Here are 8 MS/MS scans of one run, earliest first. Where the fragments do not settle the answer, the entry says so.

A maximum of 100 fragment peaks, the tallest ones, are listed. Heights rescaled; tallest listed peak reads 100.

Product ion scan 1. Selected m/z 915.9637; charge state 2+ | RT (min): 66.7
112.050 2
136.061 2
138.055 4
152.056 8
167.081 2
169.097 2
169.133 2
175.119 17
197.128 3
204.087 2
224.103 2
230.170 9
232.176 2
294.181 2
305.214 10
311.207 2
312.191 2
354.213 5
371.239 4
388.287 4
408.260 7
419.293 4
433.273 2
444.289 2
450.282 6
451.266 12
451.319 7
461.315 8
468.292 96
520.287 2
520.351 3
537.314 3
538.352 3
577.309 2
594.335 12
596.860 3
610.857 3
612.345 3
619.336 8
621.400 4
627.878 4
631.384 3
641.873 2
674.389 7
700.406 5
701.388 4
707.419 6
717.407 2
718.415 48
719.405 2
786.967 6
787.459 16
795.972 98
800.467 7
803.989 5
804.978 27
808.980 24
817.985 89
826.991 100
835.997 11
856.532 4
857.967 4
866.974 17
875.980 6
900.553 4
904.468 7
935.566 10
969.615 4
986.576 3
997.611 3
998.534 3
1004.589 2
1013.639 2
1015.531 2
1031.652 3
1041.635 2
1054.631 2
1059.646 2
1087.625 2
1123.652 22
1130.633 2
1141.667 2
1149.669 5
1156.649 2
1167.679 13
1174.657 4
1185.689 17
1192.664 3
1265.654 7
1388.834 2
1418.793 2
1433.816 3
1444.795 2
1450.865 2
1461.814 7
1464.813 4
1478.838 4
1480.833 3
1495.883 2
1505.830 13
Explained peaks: 175.12 (y(1) +R); 371.24 (y(3) +PV); 468.29 (y(4) +P); 1015.53 (y(9)); 461.32 (b(1) +(tmtpro)-R); 354.21 (y(3)-NH3); 450.28 (y(4)-H2O); 451.27 (y(4)-NH3); 537.31 (y(5)-H3PO4); 594.34 (y(6)-H3PO4); 707.42 (y(7)-H3PO4); 1004.59 (y(10)-H3PO4); 631.38 (b(3)-H3PO4); 718.42 (b(4)-H3PO4); 1041.64 (b(7)-H3PO4); 1265.65 (b(9)-H3PO4); 866.97 (p-H3PO4 2+); 294.18 (int PPV); 305.21 (intact tag)
Hits:
1. (tmtpro)-RS(ph)TSPIIGS(ph)PPVR: 55%
2. (tmtpro)-RST(ph)SPIIGS(ph)PPVR: 30%
3. (tmtpro)-RSTS(ph)PIIGS(ph)PPVR: 15%
From protein: Protein PAT1 homolog 1 (Patl1, Q3TC46); Residues: 176-188

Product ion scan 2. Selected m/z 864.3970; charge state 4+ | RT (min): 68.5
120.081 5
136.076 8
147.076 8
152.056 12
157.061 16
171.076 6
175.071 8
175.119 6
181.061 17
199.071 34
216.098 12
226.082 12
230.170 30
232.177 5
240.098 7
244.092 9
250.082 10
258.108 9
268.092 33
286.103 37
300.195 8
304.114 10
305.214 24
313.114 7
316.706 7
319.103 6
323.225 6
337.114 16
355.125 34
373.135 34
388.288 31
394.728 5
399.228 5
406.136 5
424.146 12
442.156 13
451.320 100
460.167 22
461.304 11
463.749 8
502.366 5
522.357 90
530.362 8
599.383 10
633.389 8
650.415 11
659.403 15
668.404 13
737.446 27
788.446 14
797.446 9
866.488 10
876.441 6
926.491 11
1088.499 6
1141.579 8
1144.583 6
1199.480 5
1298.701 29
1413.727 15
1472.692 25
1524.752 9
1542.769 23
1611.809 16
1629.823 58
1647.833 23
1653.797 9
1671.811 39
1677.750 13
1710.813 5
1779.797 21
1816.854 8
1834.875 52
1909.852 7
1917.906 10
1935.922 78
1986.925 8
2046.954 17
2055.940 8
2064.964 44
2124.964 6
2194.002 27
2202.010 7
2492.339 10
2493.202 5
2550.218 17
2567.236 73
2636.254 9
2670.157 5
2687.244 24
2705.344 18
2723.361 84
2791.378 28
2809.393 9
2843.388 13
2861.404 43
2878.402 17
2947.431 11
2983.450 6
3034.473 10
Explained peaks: 451.32 (y(1) +K(tmtpro)); 522.36 (y(2) +A); 650.42 (y(3) +Q); 737.45 (y(4) +S); 866.49 (y(5) +E); 1298.70 (y(8) +REF); 1413.73 (y(9) +D); 1542.77 (y(10) +E); 1671.81 (y(11) +E); 1834.88 (y(12) +Y); 1935.92 (y(13) +T); 2064.96 (y(14) +E); 2194.00 (y(15) +E); 2723.36 (y(17) +PK(tmtpro)); 304.11 (b(3) +(ac)-SSS); 633.39 (y(3)-NH3); 1524.75 (y(10)-H2O); 1653.80 (y(11)-H2O); 1816.85 (y(12)-H2O); 1917.91 (y(13)-H2O); 2046.95 (y(14)-H2O); 1088.50 (y(15)-H2O 2+); 2705.34 (y(17)-H2O); 199.07 (b(2)-H2O); 286.10 (b(3)-H2O); 373.14 (b(4)-H2O); 460.17 (b(5)-H2O); 147.08 (int SS-CO); 157.06 (int SS-H2O); 175.07 (int SS); 216.10 (int SQ); 502.37 (int PK(tmtpro)-CO); 530.36 (int PK(tmtpro)); 659.40 (int PK(tmtpro)E); 788.45 (int PK(tmtpro)EE); 120.08 (imm F); 136.08 (imm Y); 305.21 (intact tag)
Hits:
1. (ac)-SSSSSSS(ph)PK(tmtpro)EETYEEDREFESQAK(tmtpro): 35%
2. (ac)-SSSSSSSPK(tmtpro)EET(ph)YEEDREFESQAK(tmtpro): 30%
3. (ac)-SSSS(ph)SSSPK(tmtpro)EETYEEDREFESQAK(tmtpro): 10%
4. (ac)-S(ph)SSSSSSPK(tmtpro)EETYEEDREFESQAK(tmtpro): 5%
5. another sequence or form: 20%

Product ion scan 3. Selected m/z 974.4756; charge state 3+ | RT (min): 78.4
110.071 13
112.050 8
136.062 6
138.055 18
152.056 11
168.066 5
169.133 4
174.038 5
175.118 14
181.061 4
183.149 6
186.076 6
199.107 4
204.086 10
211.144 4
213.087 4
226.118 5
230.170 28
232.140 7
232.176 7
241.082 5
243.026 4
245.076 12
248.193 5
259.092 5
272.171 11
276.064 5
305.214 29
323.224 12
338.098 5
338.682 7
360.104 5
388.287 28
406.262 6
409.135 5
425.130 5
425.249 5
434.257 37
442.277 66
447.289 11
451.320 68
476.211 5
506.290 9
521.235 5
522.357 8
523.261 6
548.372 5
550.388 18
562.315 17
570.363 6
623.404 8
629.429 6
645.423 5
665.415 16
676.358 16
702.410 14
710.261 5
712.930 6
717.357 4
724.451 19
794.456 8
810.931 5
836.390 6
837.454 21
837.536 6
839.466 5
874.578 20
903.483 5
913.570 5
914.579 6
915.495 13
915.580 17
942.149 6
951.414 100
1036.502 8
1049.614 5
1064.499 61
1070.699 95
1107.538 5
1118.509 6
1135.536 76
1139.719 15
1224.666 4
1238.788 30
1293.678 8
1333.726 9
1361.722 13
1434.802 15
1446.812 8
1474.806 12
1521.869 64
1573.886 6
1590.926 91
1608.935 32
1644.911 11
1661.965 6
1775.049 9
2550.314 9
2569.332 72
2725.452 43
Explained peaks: 175.12 (y(1) +R); 232.14 (y(2) +G); 442.28 (y(4) +PL); 874.58 (y(5) +K(tmtpro)); 1070.70 (y(7) +PV); 434.26 (b(1) +(tmtpro)-E); 562.32 (b(2) +Q); 676.36 (b(3) +N); 836.39 (b(4) +C(cam)); 951.41 (b(5) +D); 1064.50 (b(6) +L); 1135.54 (b(7) +A); 425.25 (y(4)-NH3); 1139.72 (y(8)-H3PO4); 570.36 (y(8)-H3PO4 2+); 1238.79 (y(9)-H3PO4); 712.93 (y(11)-H3PO4 2+); 1118.51 (b(7)-NH3); 406.26 (a(1)); 1036.50 (a(6)); 1107.54 (a(7)); 629.43 (int PVK(tmtpro)); 305.21 (intact tag)
Hits:
1. (tmtpro)-EQNC(cam)DLAPS(ph)GEVS(ph)PVK(tmtpro)PLGR: 99%
Calculated monoisotopic mass: 2920.4052 Da; Explained intensity: 39%; From protein: Microprocessor complex subunit DGCR8 (Dgcr8, Q9EQM6); Residues: 365-384

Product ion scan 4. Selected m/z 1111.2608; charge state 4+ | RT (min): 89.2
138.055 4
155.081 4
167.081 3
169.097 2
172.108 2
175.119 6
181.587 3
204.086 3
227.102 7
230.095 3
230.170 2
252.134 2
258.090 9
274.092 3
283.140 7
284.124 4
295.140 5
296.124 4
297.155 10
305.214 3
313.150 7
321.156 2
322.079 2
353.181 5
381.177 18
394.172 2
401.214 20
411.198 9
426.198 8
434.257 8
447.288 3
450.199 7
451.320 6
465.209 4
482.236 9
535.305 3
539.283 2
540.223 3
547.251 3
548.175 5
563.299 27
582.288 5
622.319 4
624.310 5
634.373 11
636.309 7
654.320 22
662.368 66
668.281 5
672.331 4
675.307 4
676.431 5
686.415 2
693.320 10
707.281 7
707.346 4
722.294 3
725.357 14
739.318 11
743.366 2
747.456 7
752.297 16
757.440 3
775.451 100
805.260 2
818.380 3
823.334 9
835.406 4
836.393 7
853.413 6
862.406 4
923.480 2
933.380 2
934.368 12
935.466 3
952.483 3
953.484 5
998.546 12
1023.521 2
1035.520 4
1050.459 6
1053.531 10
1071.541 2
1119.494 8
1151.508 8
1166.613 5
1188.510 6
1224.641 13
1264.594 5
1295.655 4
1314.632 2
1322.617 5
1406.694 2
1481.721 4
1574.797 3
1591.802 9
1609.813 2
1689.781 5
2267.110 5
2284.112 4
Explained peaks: 175.12 (y(1) +R); 401.21 (y(3) +PE); 752.30 (y(6) +PSS(ph)); 823.33 (y(7) +A); 1050.46 (y(9) +VQ); 1151.51 (y(10) +T); 1264.59 (y(11) +L); 1689.78 (y(15)); 434.26 (b(1) +(tmtpro)-E); 563.30 (b(2) +E); 662.37 (b(3) +V); 775.45 (b(4) +I); 1322.62 (b(9)); 654.32 (y(6)-H3PO4); 725.36 (y(7)-H3PO4); 853.41 (y(8)-H3PO4); 933.38 (y(8)-H2O); 934.37 (y(8)-NH3); 952.48 (y(9)-H3PO4); 1053.53 (y(10)-H3PO4); 1166.61 (y(11)-H3PO4); 1295.66 (y(12)-H3PO4); 1591.80 (y(15)-H3PO4); 836.39 (y(15)-H2O 2+); 2284.11 (y(22)-H3PO4); 757.44 (b(4)-H2O); 998.55 (b(7)-H3PO4); 1224.64 (b(9)-H3PO4); 1481.72 (b(11)-H3PO4); 535.31 (a(2)); 634.37 (a(3)); 747.46 (a(4)); 155.08 (int PG); 169.10 (int AP); 227.10 (int PE); 230.10 (int PC(cam)-CO); 252.13 (int PGP); 258.09 (int PC(cam)); 283.14 (int PGQ); 284.12 (int GPE); 295.14 (int PSQ-H2O); 297.16 (int QAP); 313.15 (int PSQ); 322.08 (int PGS(ph)); 381.18 (int PGPE); 411.20 (int PGQQ); 426.20 (int PAQE); 482.24 (int PGQQA); 539.28 (int PAQEL); 540.22 (int PC(cam)PGQ); 548.18 (int PGS(ph)PE); 668.28 (int PC(cam)PGQQ); 305.21 (intact tag)
Hits:
1. (tmtpro)-EEVIPGS(ph)PEPC(cam)PGQQAPGPEPSQPAQELTVQAPSS(ph)PER: 75%
2. (tmtpro)-EEVIPGS(ph)PEPC(cam)PGQQAPGPEPSQPAQELTVQAPS(ph)SPER: 15%
From protein: Coiled-coil domain-containing protein 86 (Ccdc86, Q9JJ89); Residues: 219-256

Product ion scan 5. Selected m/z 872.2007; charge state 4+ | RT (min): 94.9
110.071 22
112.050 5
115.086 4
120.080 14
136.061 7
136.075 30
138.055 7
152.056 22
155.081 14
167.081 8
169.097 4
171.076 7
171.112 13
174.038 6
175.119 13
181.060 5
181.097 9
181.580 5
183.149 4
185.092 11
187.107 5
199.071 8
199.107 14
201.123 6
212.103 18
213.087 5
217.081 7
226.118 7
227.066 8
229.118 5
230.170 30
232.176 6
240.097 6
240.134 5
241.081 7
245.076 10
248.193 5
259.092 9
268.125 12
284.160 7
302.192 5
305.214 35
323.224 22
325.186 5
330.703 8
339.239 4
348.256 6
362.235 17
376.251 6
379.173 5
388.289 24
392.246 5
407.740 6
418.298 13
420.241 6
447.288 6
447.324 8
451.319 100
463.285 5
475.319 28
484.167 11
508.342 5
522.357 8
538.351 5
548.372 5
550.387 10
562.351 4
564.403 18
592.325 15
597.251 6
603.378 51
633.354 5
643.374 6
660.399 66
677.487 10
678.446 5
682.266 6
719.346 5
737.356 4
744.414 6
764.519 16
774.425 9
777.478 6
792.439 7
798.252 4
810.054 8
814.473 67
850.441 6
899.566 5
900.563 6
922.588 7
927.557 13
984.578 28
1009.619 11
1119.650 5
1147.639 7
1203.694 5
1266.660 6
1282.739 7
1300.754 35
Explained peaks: 451.32 (y(1) +K(tmtpro)); 564.40 (y(2) +I); 677.49 (y(3) +L); 764.52 (y(4) +S); 922.59 (y(6) +SA); 1009.62 (y(7) +S); 1203.69 (y(9) +GH); 1300.75 (y(10) +P); 362.24 (b(1) +(tmtpro)-G); 475.32 (b(2) +L); 603.38 (b(3) +Q); 660.40 (b(4) +G); 814.47 (b(6) +PG); 927.56 (b(7) +L); 984.58 (b(8) +G); 1147.64 (b(9) +Y); 1282.74 (y(10)-H2O); 643.37 (b(4)-NH3); 447.32 (a(2)); 899.57 (a(7)); 1119.65 (a(9)); 155.08 (int GP); 171.11 (int GL); 181.10 (int PT-H2O); 199.11 (int PT); 201.12 (int SL); 212.10 (int GPG); 217.08 (int ED-CO); 226.12 (int QP); 227.07 (int ED-H2O); 229.12 (int DL); 245.08 (int ED); 325.19 (int GPGL); 379.17 (int PGHS); 110.07 (imm H); 136.08 (imm Y); 305.21 (intact tag)
Hits:
1. (tmtpro)-GLQGPGLGYPTS(ph)STEDLQPGHSSASLIK(tmtpro): 30%
2. (tmtpro)-GLQGPGLGYPTSS(ph)TEDLQPGHSSASLIK(tmtpro): 30%
3. (tmtpro)-GLQGPGLGYPT(ph)SSTEDLQPGHSSASLIK(tmtpro): 20%
4. (tmtpro)-GLQGPGLGYPTSST(ph)EDLQPGHSSASLIK(tmtpro): 15%

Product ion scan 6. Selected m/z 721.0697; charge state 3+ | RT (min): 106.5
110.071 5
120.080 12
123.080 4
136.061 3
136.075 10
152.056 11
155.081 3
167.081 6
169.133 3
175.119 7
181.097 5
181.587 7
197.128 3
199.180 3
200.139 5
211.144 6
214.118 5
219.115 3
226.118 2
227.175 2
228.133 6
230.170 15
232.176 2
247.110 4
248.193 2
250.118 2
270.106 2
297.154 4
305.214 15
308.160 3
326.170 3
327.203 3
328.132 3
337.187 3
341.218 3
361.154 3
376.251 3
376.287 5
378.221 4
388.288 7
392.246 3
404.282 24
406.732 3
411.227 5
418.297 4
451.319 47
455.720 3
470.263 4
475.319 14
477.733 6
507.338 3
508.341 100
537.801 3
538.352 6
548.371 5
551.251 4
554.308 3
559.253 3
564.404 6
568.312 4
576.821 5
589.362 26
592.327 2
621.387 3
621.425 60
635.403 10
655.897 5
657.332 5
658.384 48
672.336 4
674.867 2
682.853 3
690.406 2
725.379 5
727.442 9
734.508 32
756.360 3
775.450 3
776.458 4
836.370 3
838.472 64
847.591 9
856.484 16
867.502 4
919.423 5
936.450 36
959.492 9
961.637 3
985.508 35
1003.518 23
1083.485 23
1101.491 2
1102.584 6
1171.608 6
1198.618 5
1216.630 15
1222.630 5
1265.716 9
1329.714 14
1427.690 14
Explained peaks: 451.32 (y(1) +K(tmtpro)); 508.34 (y(2) +G); 621.43 (y(3) +L); 734.51 (y(4) +L); 847.59 (y(5) +L); 961.64 (y(6) +N); 404.28 (b(1) +(tmtpro)-V); 475.32 (b(2) +A); 589.36 (b(3) +N); 756.36 (b(4) +S(ph)); 1101.49 (b(7) +PTM(ox)); 1427.69 (b(10) +VNL); 658.38 (b(4)-H3PO4); 856.48 (b(6)-H3PO4); 936.45 (b(6)-H2O); 1003.52 (b(7)-H3PO4); 1083.49 (b(7)-H2O); 1102.58 (b(8)-H3PO4); 1216.63 (b(9)-H3PO4); 1329.71 (b(10)-H3PO4); 376.29 (a(1)); 199.18 (int LL-CO); 200.14 (int NL-CO); 214.12 (int VN); 219.12 (int M(ox)V-CO); 227.18 (int LL); 228.13 (int NL); 247.11 (int M(ox)V); 327.20 (int VNL); 341.22 (int NLL); 361.15 (int M(ox)VN); 559.25 (int PTM(ox)VN); 672.34 (int PTM(ox)VNL); 305.21 (intact tag)
Hits:
1. (tmtpro)-VANS(ph)PTM(ox)VNLLLGK(tmtpro): 99%
Calculated monoisotopic mass: 2160.1875 Da; Explained intensity: 59%; From protein: Ankyrin repeat domain-containing protein 11 (Ankrd11, E9Q4F7); Residues: 273-286

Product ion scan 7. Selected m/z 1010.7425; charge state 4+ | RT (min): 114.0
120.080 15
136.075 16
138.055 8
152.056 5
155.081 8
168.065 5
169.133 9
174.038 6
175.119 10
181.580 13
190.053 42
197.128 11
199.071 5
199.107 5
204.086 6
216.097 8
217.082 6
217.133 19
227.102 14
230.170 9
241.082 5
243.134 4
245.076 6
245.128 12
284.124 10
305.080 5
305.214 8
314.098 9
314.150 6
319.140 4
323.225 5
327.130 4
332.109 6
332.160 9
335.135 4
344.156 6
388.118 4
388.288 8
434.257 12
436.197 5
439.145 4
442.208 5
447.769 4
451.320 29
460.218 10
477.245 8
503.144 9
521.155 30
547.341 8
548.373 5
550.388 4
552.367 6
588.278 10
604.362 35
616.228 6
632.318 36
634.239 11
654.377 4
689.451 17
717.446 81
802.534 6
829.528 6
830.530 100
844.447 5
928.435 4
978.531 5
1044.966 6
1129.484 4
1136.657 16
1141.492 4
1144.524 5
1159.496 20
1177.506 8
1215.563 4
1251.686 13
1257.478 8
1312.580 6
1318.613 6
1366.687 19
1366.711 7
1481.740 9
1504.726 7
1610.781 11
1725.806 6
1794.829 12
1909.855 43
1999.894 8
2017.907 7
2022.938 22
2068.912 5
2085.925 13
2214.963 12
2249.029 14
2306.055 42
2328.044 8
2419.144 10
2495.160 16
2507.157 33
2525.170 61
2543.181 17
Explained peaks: 175.12 (y(1) +R); 436.20 (y(3) +TC(cam)); 632.32 (y(5) +PV); 1257.48 (y(10)); 434.26 (b(1) +(tmtpro)-E); 547.34 (b(2) +L); 604.36 (b(3) +G); 717.45 (b(4) +L); 830.53 (b(5) +L); 1159.50 (y(10)-H3PO4); 1999.89 (y(17)-H3PO4); 2525.17 (y(22)-H3PO4); 689.45 (a(4)); 802.53 (a(5)); 314.15 (int PFS-H2O); 327.13 (int DPN); 332.16 (int PFS); 344.16 (int SQQ); 460.22 (int PFSQ); 588.28 (int PFSQQ); 120.08 (imm F); 305.21 (intact tag)
Hits:
1. (tmtpro)-ELGLLPFSQQPVLESPELTERDPNC(cam)SS(ph)PVTC(cam)R: 65%
2. (tmtpro)-ELGLLPFSQQPVLESPELTERDPNC(cam)S(ph)SPVTC(cam)R: 10%
3. (tmtpro)-ELGLLPFS(ph)QQPVLESPELTERDPNC(cam)SSPVTC(cam)R: 5%
4. (tmtpro)-ELGLLPFSQQPVLES(ph)PELTERDPNC(cam)SSPVTC(cam)R: 5%
From protein: Leucine-rich repeats and immunoglobulin-like domains protein 2 (Lrig2, Q52KR2); Residues: 1001-1032

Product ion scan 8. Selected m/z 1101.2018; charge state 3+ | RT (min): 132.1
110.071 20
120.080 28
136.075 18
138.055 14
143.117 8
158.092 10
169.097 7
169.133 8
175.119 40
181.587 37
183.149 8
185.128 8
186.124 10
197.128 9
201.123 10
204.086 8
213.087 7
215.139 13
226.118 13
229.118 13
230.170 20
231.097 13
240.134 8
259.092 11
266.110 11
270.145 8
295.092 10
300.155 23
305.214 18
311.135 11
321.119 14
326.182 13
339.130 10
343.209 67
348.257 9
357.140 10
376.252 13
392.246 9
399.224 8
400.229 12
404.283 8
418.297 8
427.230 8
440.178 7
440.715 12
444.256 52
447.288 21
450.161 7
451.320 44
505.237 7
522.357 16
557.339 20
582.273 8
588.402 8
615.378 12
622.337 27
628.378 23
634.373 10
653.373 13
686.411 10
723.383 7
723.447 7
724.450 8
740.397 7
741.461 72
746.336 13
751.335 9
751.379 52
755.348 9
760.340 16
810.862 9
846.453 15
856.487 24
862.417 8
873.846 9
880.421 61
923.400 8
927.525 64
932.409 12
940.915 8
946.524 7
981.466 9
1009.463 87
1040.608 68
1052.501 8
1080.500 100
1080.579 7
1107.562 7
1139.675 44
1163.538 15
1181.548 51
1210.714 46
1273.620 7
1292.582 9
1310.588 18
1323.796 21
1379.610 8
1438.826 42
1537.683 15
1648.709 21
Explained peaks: 175.12 (y(1) +R); 343.21 (y(3) +PA); 444.26 (y(4) +T); 557.34 (y(5) +L); 628.38 (y(6) +A); 741.46 (y(7) +L); 856.49 (y(8) +D); 927.53 (y(9) +A); 1040.61 (y(10) +L); 1139.68 (y(11) +V); 1210.71 (y(12) +A); 1323.80 (y(13) +L); 1438.83 (y(14) +D); 392.25 (b(1) +(tmtpro)-S); 622.34 (b(3) +TE); 751.38 (b(4) +E); 880.42 (b(5) +E); 1009.46 (b(6) +E); 1080.50 (b(7) +A); 1181.55 (b(8) +T); 1310.59 (b(9) +E); 158.09 (y(1)-NH3); 326.18 (y(3)-NH3); 427.23 (y(4)-NH3); 723.45 (y(7)-H2O); 862.42 (b(5)-H2O); 1163.54 (b(8)-H2O); 1292.58 (b(9)-H2O); 1379.61 (b(10)-H3PO4); 1537.68 (b(12)-H3PO4); 723.38 (a(4)); 981.47 (a(6)); 1052.50 (a(7)); 169.10 (int PA); 185.13 (int LA); 197.13 (int LT-H2O); 201.12 (int EV-CO); 213.09 (int TE-H2O); 215.14 (int LT); 229.12 (int EV); 231.10 (int TE); 259.09 (int EE); 270.15 (int TPA); 300.16 (int DLA); 399.22 (int VDLA); 305.21 (intact tag)
Hits:
1. (tmtpro)-STEEEEATES(ph)GTEVDLAVLADLALTPAR: 55%
2. (tmtpro)-STEEEEATESGT(ph)EVDLAVLADLALTPAR: 40%

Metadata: Sample origin: Mus musculus. Experimental condition: material: chondrocytes; extract: phosphopeptide enriched (Fe-NTA); fraction: 02. enzyme=trypsin. Acquisition instrument: Orbitrap Fusion Lumos.